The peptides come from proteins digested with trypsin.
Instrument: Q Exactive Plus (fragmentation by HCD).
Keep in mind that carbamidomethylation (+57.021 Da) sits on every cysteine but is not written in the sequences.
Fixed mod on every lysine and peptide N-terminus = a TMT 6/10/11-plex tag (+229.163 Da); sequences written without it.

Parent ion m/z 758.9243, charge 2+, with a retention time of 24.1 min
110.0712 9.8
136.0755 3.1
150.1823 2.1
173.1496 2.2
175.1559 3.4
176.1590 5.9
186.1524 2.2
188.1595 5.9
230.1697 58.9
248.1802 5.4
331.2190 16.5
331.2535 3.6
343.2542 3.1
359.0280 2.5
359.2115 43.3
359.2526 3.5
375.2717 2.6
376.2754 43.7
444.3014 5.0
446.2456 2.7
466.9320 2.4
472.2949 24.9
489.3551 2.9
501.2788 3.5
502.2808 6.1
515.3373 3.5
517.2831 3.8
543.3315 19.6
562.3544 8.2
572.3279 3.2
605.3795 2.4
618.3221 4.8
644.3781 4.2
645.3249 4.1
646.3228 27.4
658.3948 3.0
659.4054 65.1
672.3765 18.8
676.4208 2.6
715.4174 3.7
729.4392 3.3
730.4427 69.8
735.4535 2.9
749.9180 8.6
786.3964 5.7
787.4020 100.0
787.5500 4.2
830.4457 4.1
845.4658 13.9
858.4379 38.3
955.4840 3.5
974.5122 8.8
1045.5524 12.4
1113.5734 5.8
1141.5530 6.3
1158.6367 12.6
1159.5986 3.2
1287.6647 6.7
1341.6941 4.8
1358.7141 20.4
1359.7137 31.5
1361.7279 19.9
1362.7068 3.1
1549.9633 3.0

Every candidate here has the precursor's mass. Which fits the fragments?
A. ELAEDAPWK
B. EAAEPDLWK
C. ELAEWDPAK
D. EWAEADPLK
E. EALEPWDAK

Answer: A
Matched b and y ions stand at 15 for A, 7 for B, 11 for C, 5 for D and 8 for E.

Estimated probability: 0.99
Identified fragments:
376.2754: y1
562.3544: y2
659.4054: y3
730.4427: y4
845.4658: y5
974.5122: y6
1045.5524: y7
1158.6367: y8
359.2115: b1
472.2949: b2
543.3315: b3
672.3765: b4
787.4020: b5
858.4379: b6
955.4840: b7
359.2526: y1-NH3
331.2190: a1
444.3014: a2
515.3373: a3
644.3781: a4
830.4457: a6
749.9180: precursor-H2O^2+
230.1697: intact tag